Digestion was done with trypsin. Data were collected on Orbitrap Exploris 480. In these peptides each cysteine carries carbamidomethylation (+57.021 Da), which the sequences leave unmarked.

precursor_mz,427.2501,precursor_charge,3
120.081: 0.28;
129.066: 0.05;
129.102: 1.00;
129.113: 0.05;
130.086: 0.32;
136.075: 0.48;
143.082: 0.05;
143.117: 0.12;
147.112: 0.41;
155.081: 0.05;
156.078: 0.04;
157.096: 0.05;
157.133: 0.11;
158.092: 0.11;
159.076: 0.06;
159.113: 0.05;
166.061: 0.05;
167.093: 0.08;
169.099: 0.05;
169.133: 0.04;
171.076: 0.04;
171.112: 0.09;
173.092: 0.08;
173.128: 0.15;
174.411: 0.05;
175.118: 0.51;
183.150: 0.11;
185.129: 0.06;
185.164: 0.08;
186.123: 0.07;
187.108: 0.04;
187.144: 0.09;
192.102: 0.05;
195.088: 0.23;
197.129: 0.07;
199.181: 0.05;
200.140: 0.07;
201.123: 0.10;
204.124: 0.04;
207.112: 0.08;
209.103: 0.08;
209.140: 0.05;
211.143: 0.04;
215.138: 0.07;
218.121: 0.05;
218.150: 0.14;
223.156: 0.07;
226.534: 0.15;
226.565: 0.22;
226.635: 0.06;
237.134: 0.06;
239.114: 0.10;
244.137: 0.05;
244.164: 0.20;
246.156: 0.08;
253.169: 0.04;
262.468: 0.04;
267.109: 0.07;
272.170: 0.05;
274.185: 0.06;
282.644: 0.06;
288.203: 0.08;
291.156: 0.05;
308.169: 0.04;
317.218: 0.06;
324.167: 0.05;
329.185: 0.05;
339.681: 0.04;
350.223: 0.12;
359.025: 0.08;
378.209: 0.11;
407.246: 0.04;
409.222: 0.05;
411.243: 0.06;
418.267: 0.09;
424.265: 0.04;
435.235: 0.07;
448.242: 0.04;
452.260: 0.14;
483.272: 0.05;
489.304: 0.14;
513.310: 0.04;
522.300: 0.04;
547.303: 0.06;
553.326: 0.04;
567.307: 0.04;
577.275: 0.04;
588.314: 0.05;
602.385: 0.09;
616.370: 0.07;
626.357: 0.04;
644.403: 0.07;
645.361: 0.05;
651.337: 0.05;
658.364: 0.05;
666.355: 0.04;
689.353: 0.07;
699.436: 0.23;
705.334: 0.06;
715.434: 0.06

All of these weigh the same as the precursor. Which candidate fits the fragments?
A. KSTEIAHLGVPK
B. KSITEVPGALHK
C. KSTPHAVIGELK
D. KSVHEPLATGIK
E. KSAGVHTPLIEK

Answer: D (KSVHEPLATGIK).

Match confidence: 0.99
Ion assignments: 129.102 [y1-H2O]; 147.112 [y1]; 130.086 [y1-NH3]; 699.436 [y7]; 452.260 [b4]; 489.304 [y5]; 350.223 [y7^2+]; 201.123 [y4-NH3^2+]; 418.267 [y4]; 602.385 [y6]; 435.235 [b4-NH3]; 226.635 [b4^2+]; 282.644 [b5-NH3^2+]; 317.218 [y3]; 218.121 [b4-NH3^2+]; 483.272 [y9^2+]; 291.156 [b5^2+]; 159.113 [y3^2+]; 324.167 [int SVH]; 424.265 [a4]; 339.681 [b6^2+]